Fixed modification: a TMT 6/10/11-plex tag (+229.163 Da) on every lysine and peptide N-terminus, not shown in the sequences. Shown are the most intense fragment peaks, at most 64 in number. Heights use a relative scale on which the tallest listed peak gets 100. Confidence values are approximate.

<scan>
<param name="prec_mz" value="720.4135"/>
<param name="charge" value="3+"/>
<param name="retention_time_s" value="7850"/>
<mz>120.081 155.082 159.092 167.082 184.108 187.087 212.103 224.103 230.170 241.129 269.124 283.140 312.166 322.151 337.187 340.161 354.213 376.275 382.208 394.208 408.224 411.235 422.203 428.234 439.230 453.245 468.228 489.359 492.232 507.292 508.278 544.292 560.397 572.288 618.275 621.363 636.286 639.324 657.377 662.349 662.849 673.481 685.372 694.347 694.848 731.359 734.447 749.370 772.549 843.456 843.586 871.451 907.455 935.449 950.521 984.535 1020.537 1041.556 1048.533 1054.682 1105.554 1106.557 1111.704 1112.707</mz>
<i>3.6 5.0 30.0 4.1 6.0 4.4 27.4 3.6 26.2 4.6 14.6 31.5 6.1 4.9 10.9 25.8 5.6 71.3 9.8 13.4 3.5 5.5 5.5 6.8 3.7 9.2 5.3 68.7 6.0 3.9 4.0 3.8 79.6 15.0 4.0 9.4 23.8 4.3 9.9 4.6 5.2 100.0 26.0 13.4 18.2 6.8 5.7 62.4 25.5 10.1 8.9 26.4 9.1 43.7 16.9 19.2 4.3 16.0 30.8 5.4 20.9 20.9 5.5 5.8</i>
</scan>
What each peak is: 673.481 = y4, 560.397 = y3, 376.275 = y1, 489.359 = y2, 749.370 = b5, 935.449 = b6, 283.140 = int PNA, 1048.533 = b7, 159.092 = immonium W, 212.103 = int PN, 871.451 = b6-CH4SO, 230.170 = tag ion, 685.372 = b5-CH4SO, 340.161 = int GPNA, 772.549 = y5, 636.286 = b4, 1106.557 = b8 isotope, 1105.554 = b8, 984.535 = b7-CH4SO, 1041.556 = b8-CH4SO, 572.288 = b4-CH4SO, 269.124 = int GPN, 382.208 = int LGPN, 907.455 = a6, 843.586 = y6, 731.359 = b5-H2O, 428.234 = b2-CH4SO, 184.108 = int PN-CO, 492.232 = b2, 1112.707 = y9 isotope, 1111.704 = y9, 1054.682 = y8, 155.082 = int GP, 1020.537 = a7, 618.275 = b4-H2O
Match: M[+15.9949]DGSIWLGPNAVLALK 99%
Monoisotopic mass: 2158.2226 Da
Precursor error: -1.8 ppm
Backbone bonds with an ion: 12 of 15
From protein: L-2-hydroxyglutarate dehydrogenase, mitochondrial (L2HGDH, Q9VJ28)
Protein's organism: Drosophila melanogaster
Residues whose order the peaks leave open: M1-D2, G3-S4, P9-N10

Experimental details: Organism: Drosophila melanogaster. The sample: run type: fraction series; strain: w1118; material: thorax (skeletal muscle), male; mixed conditions: age 1 week and 8 weeks; fraction: 14. Proteins were digested with trypsin. Fragment spectra were generated by HCD and measured on Orbitrap Fusion.